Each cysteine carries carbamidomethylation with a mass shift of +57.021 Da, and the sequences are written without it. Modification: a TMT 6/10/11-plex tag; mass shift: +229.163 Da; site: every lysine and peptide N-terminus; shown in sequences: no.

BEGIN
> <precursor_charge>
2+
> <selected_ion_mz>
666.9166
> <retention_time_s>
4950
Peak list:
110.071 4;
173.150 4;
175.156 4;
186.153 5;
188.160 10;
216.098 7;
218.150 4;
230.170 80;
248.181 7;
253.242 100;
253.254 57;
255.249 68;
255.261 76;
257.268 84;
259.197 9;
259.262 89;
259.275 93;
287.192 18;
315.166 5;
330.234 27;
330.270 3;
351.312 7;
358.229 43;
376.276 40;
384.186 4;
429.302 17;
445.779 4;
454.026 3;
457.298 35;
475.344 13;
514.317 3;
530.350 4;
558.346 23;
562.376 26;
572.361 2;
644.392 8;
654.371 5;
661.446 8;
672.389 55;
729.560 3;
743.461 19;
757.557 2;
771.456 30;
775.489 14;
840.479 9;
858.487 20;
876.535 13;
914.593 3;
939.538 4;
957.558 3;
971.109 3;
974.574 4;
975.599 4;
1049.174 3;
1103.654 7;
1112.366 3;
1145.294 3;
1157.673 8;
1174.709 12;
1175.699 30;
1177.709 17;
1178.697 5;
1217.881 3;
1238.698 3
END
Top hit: GAVTNVSVK
Confidence: 0.99
Modifications: only the fixed ones; Elemental formula: C53[13C]8H107N13[15N]2O17; Calculated monoisotopic mass: 1331.8178 Da; Bond coverage: 8 of 8; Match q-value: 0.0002; Observed mass: 1331.819 Da
Peak assignments:
- intact tag, 230.170
- a1, 259.197
- b1, 287.192
- VTN internal, 315.166
- a2, 330.234
- b2, 358.229
- y1, 376.276
- a3, 429.302
- b3, 457.298
- y2, 475.344
- a4, 530.350
- b4, 558.346
- y3, 562.376
- a5, 644.392
- b5-H2O, 654.371
- y4, 661.446
- b5, 672.389
- a6, 743.461
- b6, 771.456
- y5, 775.489
- b7-H2O, 840.479
- b7, 858.487
- y6, 876.535
- b8-H2O, 939.538
- b8, 957.558
- y7, 975.599

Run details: Organism(s): Mytilus galloprovincialis. The sample: material: oocytes; multiplexed conditions: seawater control, DMSO 1.5 M, ethylene glycol 1.5 M, each cryoprotectant with flash freezing or monitored slow freezing; fraction: 6. Proteolytic enzyme: trypsin. Recorded on LTQ Orbitrap Elite.